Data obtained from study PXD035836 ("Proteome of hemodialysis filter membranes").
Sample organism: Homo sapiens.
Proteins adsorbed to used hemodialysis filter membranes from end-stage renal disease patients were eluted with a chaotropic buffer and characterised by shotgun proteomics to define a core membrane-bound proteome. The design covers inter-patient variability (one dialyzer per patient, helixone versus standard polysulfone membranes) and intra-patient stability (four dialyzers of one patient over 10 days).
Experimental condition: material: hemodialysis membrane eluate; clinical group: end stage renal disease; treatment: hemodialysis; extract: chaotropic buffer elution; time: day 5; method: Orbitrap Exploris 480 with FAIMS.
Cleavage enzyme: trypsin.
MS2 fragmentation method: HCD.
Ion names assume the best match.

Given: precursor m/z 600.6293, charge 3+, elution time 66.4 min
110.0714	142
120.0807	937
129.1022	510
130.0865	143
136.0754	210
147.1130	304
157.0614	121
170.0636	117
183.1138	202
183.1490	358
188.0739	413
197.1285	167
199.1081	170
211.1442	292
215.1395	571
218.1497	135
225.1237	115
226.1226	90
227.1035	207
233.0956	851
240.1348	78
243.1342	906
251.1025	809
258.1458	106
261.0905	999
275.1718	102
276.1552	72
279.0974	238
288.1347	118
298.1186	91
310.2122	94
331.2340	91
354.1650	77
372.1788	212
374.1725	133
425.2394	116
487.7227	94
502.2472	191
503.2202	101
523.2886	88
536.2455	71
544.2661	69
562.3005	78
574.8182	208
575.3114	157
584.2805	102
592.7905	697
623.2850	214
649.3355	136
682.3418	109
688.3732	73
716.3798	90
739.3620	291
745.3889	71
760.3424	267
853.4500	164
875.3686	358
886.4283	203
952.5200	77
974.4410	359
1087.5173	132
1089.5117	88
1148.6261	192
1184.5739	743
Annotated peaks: {"imm H": 110.0714, "y1-H2O": 129.1022, "y1-NH3": 130.0865, "y1": 147.1130, "a2": 233.0956, "y2-NH3": 258.1458, "b2": 261.0905, "y2": 275.1718, "internal PIV": 310.2122, "internal EIE-H2O": 354.1650, "internal EIE": 372.1788, "b3": 374.1725, "internal PIVD": 425.2394, "y8^2": 487.7227, "b4": 503.2202, "y4": 536.2455, "y9^2": 544.2661, "internal PIVDH": 562.3005, "y10-NH3^2": 584.2805, "y10^2": 592.7905, "y5": 623.2850, "y11^2": 649.3355, "y6": 760.3424, "y7": 875.3686, "y8": 974.4410, "y9": 1087.5173, "y10": 1184.5739}
Peptide: MEIEIPIVDHSTC(cam)QK
Est. probability: 99%
Close rivals: none close
Mods: carbamidomethylation on C13
Monoisotopic mass: 1798.8594 Da
Precursor error: +3.7 ppm
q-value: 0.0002
Organism: Homo sapiens
Precursor neutral mass: 1798.866 Da
Cleavage: one end was not made by the enzyme